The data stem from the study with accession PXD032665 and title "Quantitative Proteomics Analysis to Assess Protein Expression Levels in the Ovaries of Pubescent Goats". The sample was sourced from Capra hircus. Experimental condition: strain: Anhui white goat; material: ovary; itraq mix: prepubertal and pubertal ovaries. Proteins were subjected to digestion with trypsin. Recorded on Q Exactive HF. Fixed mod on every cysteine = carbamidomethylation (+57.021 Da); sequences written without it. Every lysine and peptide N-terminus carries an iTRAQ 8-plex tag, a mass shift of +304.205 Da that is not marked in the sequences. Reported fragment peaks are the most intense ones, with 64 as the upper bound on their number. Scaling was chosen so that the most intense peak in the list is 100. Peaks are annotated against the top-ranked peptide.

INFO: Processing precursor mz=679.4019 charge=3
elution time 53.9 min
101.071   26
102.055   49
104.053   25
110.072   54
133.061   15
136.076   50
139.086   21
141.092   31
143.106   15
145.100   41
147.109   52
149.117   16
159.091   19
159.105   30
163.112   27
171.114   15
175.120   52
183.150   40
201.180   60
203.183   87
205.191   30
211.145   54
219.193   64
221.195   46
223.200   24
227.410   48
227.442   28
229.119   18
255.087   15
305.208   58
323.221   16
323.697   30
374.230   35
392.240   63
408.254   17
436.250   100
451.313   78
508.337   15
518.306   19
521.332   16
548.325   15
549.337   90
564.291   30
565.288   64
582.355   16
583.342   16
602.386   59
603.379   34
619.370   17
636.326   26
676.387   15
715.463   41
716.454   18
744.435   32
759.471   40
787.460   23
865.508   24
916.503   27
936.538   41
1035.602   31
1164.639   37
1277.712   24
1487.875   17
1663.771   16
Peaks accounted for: y1 +R 175.120; y4 +EKE 865.508; y5 +A 936.538; y6 +V 1035.602; y6++ 518.306; y7 +E 1164.639; y8 +L 1277.712; y10 +PL 1487.875; y10++ 744.435; b1 +M 436.250; b2 +L 549.337; b4 +PL 759.471; a1 408.254; immonium E 102.055; immonium M 104.053
Best candidate: MLPLLEVAEKER
Match confidence: 0.99
Next best: -
Chemical formula: C77[13C]14H158N22[15N]2O25S | Precursor error: -6.0 ppm | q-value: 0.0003 | Observed mass: 2035.184 Da | Residues the ladder does not order: P3-L4, E9-E11